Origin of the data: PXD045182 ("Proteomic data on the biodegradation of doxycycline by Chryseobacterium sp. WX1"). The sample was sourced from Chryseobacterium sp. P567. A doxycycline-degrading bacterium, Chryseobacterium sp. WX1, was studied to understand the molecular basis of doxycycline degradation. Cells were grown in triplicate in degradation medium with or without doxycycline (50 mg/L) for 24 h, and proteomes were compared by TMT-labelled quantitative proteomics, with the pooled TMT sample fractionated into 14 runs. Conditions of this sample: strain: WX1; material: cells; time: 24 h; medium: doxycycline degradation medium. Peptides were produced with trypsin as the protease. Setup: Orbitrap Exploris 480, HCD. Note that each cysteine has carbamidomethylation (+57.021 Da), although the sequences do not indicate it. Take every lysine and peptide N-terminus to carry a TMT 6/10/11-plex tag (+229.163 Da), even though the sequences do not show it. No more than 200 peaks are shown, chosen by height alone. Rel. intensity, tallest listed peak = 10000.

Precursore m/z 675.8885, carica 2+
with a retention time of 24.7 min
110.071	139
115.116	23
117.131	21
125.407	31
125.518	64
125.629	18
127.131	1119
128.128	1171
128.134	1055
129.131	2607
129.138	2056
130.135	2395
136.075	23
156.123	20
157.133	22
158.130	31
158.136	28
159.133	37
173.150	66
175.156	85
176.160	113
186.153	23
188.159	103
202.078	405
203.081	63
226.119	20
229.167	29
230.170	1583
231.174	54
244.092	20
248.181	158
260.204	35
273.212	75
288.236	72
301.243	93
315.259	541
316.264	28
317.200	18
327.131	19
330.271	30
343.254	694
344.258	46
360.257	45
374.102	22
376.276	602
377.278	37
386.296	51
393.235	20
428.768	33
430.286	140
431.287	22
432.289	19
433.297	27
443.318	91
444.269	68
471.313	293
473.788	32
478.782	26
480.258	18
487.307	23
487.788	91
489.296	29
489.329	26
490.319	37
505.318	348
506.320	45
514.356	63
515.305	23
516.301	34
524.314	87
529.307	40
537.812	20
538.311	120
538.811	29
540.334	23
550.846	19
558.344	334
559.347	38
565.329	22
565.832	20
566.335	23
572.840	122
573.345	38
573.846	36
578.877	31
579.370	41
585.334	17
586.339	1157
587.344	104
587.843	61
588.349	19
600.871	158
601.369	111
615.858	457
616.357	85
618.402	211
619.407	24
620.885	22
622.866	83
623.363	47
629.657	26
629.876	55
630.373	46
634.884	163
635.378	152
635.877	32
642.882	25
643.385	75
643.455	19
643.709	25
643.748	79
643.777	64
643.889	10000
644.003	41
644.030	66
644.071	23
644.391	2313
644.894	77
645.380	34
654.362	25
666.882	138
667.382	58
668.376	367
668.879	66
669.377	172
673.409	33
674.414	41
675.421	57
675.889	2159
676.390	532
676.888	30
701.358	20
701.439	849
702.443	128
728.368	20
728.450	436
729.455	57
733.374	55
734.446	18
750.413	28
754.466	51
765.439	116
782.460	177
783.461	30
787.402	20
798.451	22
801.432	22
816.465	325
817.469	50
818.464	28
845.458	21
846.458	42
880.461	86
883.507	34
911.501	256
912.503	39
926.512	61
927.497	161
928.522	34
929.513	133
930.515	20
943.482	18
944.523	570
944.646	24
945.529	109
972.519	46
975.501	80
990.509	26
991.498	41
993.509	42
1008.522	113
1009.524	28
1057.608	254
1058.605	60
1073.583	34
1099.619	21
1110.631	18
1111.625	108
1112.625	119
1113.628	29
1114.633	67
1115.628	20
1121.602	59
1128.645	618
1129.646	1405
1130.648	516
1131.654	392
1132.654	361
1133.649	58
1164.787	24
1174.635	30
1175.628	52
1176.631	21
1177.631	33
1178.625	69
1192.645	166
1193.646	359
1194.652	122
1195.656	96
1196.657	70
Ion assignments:
* 376.28 = y1
* 505.32 = y2
* 618.40 = y3
* 765.44 = y4
* 880.46 = y5
* 1008.52 = y6
* 343.25 = b1
* 471.31 = b2
* 586.34 = b3
* 733.37 = b4
* 846.46 = b5
* 975.50 = b6
* 487.31 = y2-H2O
* 701.44 = y4-CH4SO
* 816.47 = y5-CH4SO
* 944.52 = y6-CH4SO
* 990.51 = y6-H2O
* 991.50 = y6-NH3
* 669.38 = b4-CH4SO
* 782.46 = b5-CH4SO
* 911.50 = b6-CH4SO
* 315.26 = a1
* 443.32 = a2
* 558.34 = a3
* 818.46 = a5
* 643.89 = precursor-CH4SO++
* 666.88 = precursor-H2O++
* 675.89 = precursor++
* 230.17 = tag ion
* 127.13 = tag reporter
* 128.13 = tag reporter
* 128.13 = tag reporter
* 129.13 = tag reporter
* 129.14 = tag reporter
* 130.14 = tag reporter
* 231.17 = tag ion 13C
* 316.26 = a1 13C
* 344.26 = b1 13C
* 377.28 = y1 13C
* 506.32 = y2 13C
* 559.35 = a3 13C
* 587.34 = b3 13C
* 588.35 = b3 13C2
* 619.41 = y3 13C
* 667.38 = precursor-H2O++ 13C
* 676.39 = precursor++ 13C
* 676.89 = precursor++ 13C2
* 702.44 = y4-CH4SO 13C
* 783.46 = b5-CH4SO 13C
* 817.47 = y5-CH4SO 13C
* 912.50 = b6-CH4SO 13C
* 945.53 = y6-CH4SO 13C
* 1009.52 = y6 13C
Interpretation: IQDM[+15.9949]IEK [near certain, 99%]
Mods: oxidation on M4
Theoretical neutral mass: 1349.7630 Da
Intensity explained: 69%
Cleavages seen: 6 of 6
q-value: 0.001
Observed mass: 1349.762 Da
Residues whose order the peaks leave open: none